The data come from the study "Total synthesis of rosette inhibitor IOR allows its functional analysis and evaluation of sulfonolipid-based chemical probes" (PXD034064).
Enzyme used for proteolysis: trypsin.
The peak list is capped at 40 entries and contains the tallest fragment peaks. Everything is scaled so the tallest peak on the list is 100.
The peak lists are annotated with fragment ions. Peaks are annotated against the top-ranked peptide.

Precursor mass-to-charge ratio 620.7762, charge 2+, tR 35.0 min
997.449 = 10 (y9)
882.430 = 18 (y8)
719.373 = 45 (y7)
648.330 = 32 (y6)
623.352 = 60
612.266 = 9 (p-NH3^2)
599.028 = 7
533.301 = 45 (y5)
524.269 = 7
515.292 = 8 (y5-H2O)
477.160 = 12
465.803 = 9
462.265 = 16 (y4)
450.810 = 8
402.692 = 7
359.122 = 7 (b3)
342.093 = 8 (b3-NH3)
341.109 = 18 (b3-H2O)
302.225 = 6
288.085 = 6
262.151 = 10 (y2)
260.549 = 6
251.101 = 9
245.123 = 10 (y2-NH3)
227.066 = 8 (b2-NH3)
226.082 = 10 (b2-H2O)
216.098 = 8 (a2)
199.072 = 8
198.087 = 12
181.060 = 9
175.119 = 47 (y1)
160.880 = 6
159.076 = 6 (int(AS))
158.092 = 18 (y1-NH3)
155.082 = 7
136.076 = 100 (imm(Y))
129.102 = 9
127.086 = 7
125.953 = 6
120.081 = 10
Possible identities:
1. QDDYADASISR [confident]
Elemental formula: C50H77N15O22 | Theoretical neutral mass: 1239.5368 Da | Mass error: +0.9 ppm | Matched intensity: 67% | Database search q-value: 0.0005 | Protein's organism: Salpingoeca rosetta | Order not fixed by the main ion series: Q1-D2, S8-I9